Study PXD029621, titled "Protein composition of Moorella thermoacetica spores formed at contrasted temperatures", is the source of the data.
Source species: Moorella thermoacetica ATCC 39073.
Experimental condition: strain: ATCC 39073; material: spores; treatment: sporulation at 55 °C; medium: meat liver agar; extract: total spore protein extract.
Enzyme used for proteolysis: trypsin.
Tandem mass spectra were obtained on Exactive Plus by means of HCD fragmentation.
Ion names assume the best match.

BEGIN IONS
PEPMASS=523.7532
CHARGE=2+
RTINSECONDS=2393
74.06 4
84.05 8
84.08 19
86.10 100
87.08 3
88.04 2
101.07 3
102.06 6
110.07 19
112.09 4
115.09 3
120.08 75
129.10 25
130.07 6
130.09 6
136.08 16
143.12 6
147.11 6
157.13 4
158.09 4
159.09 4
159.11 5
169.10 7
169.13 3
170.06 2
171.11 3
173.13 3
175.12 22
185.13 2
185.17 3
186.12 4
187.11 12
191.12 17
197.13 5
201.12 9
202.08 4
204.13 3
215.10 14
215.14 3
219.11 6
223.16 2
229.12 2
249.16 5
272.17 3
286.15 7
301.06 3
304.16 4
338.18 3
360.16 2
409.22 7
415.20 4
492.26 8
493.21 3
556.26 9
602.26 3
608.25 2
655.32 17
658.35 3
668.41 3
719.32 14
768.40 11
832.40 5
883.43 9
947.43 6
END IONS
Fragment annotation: y1 at 175.12; y2 at 338.18; y3 at 409.22; y4 at 556.26; y5 at 719.32; y5++ at 360.16; y6 at 832.40; y7 at 947.43; b2 at 215.10; y1-NH3 at 158.09; y4-CH4SO at 492.26; y5-CH4SO at 655.32; y6-CH4SO at 768.40; y7-CH4SO at 883.43; a2 at 187.11; L/I immonium at 86.10; D immonium at 88.04; R-NH3 immonium at 112.09; Y immonium at 136.08
Potential peptides:
#1 VDIYM[Oxidation]AYR, probability 99%
Mods: oxidation on M5
Calculated mass: 1045.4903 Da
Precursor mass error: +1.5 ppm
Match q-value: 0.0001